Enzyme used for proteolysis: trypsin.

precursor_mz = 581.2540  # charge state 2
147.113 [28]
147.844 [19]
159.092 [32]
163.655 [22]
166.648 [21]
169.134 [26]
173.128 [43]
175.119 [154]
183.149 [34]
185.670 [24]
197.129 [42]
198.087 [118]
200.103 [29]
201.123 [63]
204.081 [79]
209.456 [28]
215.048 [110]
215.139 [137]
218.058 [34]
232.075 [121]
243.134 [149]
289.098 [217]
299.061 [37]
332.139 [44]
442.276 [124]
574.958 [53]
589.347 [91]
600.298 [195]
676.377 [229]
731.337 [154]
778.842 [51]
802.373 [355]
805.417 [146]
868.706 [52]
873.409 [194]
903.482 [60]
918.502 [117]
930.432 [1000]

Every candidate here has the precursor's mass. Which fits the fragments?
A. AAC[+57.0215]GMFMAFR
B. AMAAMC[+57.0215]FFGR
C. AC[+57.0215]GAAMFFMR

C, namely AC[+57.0215]GAAMFFMR. Matching b and y ions: 2 for A, 1 for B and 8 for C.

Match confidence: 0.99
Peak assignments: y8 at 930.432, y6 at 802.373, b3 at 289.098, y4 at 600.298, y7 at 873.409, y1 at 175.119, y5 at 731.337, b2 at 232.075, a2 at 204.081, C[+57.0215]G internal at 218.058, GAA internal at 200.103